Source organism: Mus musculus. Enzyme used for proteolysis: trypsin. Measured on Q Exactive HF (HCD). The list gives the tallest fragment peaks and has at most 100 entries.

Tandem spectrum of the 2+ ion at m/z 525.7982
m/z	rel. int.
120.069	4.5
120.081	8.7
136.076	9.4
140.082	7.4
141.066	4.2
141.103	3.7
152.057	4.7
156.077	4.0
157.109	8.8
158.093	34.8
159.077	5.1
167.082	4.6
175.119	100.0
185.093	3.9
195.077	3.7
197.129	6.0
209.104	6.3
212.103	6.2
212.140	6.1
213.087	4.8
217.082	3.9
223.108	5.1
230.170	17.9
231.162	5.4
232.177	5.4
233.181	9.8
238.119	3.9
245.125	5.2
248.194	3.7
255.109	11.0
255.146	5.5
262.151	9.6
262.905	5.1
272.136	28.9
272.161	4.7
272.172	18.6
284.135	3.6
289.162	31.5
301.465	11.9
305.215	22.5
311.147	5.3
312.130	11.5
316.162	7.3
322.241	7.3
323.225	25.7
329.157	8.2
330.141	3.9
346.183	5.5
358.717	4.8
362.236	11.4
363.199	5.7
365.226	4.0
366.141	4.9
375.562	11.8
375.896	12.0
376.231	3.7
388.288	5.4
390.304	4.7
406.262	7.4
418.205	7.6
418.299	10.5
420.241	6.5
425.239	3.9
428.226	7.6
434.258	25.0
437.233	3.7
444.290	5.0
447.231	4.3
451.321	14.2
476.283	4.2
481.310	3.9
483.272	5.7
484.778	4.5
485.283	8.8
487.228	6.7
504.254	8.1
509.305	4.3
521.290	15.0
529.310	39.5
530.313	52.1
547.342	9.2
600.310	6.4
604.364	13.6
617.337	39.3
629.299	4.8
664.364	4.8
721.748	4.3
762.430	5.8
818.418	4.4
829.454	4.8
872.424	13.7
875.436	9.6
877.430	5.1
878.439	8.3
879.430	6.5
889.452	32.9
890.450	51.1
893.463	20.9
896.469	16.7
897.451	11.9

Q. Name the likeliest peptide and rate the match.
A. [+304.2071]-ELGTGNR
ID confidence: very strong
Close rivals: none

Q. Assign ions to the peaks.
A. [(157.11, "y1-H2O+"), (158.09, "y1-NH3+"), (175.12, "y1+"), (272.14, "y2-NH3+"), (272.16, "int LGT"), (289.16, "y2+"), (305.22, "cleaved tag"), (329.16, "y3-NH3+"), (330.14, "int GTGN"), (346.18, "y3+"), (406.26, "a1+"), (434.26, "b1+"), (447.23, "y4+"), (487.23, "y5-NH3+"), (504.25, "y5+"), (547.34, "b2+"), (600.31, "y6-NH3+"), (604.36, "b3+"), (617.34, "y6+"), (762.43, "b5+")]

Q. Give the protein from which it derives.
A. Prolyl 4-hydroxylase subunit alpha-1 (P4ha1, Q60715), residues 443 to 449.

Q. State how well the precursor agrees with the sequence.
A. The calculated m/z equals 525.7968; accordingly, the error equals +2.7 ppm.

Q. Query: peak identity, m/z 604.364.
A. m/z: 604.364 | Ion: b3+ | Description: the first 3 residues (ELG), charge 1+

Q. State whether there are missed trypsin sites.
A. Count: 0.